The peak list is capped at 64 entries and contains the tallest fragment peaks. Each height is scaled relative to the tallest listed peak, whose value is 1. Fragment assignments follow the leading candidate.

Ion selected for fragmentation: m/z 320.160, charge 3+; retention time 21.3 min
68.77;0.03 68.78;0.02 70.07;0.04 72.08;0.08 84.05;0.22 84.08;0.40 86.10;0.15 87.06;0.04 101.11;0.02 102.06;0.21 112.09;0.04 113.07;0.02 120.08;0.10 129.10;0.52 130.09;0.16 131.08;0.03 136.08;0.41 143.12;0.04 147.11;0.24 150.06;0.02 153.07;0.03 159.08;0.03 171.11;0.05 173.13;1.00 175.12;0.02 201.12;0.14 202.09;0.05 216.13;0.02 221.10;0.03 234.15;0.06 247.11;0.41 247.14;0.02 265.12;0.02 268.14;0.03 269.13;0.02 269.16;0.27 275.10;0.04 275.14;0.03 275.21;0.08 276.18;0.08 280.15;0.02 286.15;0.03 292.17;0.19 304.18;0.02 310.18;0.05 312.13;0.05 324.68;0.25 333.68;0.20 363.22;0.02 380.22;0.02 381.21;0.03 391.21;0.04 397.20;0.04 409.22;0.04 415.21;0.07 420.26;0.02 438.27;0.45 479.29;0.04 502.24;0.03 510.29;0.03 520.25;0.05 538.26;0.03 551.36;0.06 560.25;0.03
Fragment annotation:
  147.11 y1
  234.15 y2
  381.21 y3
  269.16 y4^2
  333.68 y5^2
  415.21 y6^2
  129.10 y1-H2O
  130.09 y1-NH3
  216.13 y2-H2O
  324.68 y5-H2O^2
  275.10 b2-H2O
  560.25 b4-H2O
  102.06 a1
  265.12 a2
  391.21 int RFS
  520.25 int ERFS
  84.05 E-H2O immonium
  84.08 K-NH3 immonium
  101.11 K immonium
  112.09 R-NH3 immonium
  120.08 F immonium
  136.08 Y immonium
Top hit: EYERFSK
Match confidence: 99%
Intensity explained: 48% | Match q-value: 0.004 | Neutral mass: 957.458 Da | Residues whose order the peaks leave open: none

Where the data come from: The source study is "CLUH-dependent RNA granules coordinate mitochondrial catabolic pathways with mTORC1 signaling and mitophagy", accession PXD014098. Sample: Mus musculus. The sample: material: primary hepatocytes; genotype: liver-specific Cluh knockout. Digested with trypsin. The peptide ions were fragmented by HCD; the mass spectrometer was Q Exactive.